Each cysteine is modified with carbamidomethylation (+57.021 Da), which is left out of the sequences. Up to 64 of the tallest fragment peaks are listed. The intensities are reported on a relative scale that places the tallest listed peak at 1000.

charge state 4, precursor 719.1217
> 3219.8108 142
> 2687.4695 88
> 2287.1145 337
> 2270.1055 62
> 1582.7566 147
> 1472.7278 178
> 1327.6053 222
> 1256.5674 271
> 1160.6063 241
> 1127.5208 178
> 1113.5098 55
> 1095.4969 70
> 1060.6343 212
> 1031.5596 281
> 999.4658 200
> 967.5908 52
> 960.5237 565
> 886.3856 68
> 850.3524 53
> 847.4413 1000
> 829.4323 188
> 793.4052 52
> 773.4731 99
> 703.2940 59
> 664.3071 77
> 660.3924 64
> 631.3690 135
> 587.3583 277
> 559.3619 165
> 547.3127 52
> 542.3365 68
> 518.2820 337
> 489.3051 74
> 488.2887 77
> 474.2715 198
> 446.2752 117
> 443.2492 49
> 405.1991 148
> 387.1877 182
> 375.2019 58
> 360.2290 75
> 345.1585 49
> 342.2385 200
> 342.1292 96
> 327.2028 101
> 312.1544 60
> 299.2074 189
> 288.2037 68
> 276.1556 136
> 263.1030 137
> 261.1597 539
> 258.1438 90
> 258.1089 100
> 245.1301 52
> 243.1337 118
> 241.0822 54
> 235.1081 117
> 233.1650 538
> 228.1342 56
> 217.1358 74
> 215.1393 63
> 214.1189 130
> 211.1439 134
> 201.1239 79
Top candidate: IFVGGLPEDATKEDIQEAIESLLEEK
Est. probability: 99%
Modified residues: none
Monoisotopic mass: 2872.4594 Da
Precursor error: -0.6 ppm
Explained intensity: 67%
Cleavages seen: 14 of 25
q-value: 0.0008
From protein: RRM domain-containing protein (NEMVEDRAFT_v1g119483, A7SIF0)
Position in protein: 110-135
Species: Nematostella vectensis
Observed mass: 2872.458 Da
Order not fixed by the main ion series: I1-F2, P7-D14, E20-S21, E25-K26
Ion assignments: 276.1556 y2+ +EK, 405.1991 y3+ +E, 518.2820 y4+ +L, 631.3690 y5+ +L, 847.4413 y7+ +ES, 960.5237 y8+ +I, 1031.5596 y9+ +A, 1160.6063 y10+ +E, 2287.1145 y20+, 261.1597 b2+ +IF, 360.2290 b3+ +V, 474.2715 b5+ +GG, 587.3583 b6+ +L, 1472.7278 b14+, 793.4052 b15++ +I, 258.1438 y2-H2O+, 387.1877 y3-H2O+, 829.4323 y7-H2O+, 2270.1055 y20-NH3+, 233.1650 a2+, 446.2752 a5+, 559.3619 a6+, 201.1239 SL internal, 211.1439 LP internal, 214.1189 VGG internal, 215.1393 IE-CO internal, 228.1342 GGL internal, 243.1337 IE internal, 258.1089 QE internal, 327.2028 VGGL internal, 342.1292 PED internal, 443.2492 IESL internal

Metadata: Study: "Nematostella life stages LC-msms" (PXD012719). Source species: Nematostella vectensis. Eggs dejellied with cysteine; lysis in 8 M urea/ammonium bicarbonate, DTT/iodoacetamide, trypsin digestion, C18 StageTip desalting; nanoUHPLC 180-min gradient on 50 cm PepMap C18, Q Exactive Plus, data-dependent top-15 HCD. For digestion, trypsin was used. Fragment peaks have been charge-reduced to 1+ wherever their charge could be determined.